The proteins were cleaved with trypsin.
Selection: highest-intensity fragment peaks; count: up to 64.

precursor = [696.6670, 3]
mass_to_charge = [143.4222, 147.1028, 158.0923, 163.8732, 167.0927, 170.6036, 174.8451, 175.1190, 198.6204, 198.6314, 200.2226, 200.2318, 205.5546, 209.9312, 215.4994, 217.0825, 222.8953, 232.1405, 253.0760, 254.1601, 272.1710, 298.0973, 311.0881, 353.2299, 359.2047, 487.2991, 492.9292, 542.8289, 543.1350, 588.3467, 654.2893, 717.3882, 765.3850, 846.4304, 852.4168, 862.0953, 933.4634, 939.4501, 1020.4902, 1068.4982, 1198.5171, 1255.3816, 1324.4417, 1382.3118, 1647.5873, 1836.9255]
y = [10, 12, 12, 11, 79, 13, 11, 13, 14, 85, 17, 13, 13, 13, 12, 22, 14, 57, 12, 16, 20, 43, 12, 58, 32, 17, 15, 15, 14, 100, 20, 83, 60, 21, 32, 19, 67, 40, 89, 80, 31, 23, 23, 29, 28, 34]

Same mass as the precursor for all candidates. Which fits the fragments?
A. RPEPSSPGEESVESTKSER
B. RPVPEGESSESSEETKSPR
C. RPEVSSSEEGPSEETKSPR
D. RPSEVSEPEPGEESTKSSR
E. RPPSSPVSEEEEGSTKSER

Choose B, RPVPEGESSESSEETKSPR.

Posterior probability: 0.99
Peak identities: 158.0923 -> y1-NH3, 175.1190 -> y1, 217.0825 -> internal ES, 254.1601 -> b2, 272.1710 -> y2, 353.2299 -> b3, 359.2047 -> y3, 487.2991 -> y4, 588.3467 -> y5, 717.3882 -> y6, 765.3850 -> b7, 846.4304 -> y7, 852.4168 -> b8, 933.4634 -> y8, 939.4501 -> b9, 1020.4902 -> y9, 1068.4982 -> b10